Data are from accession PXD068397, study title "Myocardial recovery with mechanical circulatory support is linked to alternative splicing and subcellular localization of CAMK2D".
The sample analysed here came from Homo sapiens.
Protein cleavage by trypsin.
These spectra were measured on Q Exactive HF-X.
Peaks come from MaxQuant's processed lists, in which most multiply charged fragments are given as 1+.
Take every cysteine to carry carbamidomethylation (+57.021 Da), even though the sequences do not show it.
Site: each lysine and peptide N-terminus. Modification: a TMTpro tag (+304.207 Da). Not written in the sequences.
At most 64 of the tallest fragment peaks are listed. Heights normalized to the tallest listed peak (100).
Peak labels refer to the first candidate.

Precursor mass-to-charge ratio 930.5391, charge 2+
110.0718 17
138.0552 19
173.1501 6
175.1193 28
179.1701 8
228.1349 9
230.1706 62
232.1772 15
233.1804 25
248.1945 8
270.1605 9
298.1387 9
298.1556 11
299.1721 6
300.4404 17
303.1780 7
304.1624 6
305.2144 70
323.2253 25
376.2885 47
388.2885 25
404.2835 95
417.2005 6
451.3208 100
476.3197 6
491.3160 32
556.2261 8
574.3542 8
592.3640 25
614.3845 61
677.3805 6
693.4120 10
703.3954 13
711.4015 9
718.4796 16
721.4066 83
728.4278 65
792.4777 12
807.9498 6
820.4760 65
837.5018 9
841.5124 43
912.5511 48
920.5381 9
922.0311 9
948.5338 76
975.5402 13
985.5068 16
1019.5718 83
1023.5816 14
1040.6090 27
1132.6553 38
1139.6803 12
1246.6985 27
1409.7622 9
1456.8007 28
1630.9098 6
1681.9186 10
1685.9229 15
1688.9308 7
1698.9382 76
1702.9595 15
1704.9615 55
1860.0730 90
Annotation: 451.3208 y1, 614.3845 y2, 728.4278 y3, 841.5124 y4, 912.5511 y5, 1040.6090 y6, 1139.6803 y7, 1456.8007 y10, 404.2835 b1, 491.3160 b2, 592.3640 b3, 721.4066 b4, 820.4760 b5, 948.5338 b6, 1019.5718 b7, 1132.6553 b8, 1246.6985 b9, 1409.7622 b10, 711.4015 y3-NH3, 1023.5816 y6-NH3, 574.3542 b3-H2O, 703.3954 b4-H2O, 376.2885 a1, 693.4120 a4, 792.4777 a5, 920.5381 a6, 922.0311 p-NH3++, 1860.0730 p, 228.1349 internal VQ, 299.1721 internal VQA, 417.2005 internal STEV, 305.2144 whole tag
Best hit: VSTEVQALNYK (high)
Elemental formula: C71[13C]14H140N16[15N]4O25
Monoisotopic mass: 1859.0650 Da
Precursor mass error: -0.7 ppm
Bonds covered: 10 of 10
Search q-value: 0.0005
Neutral mass: 1859.064 Da
Cleavage: one end was not made by the enzyme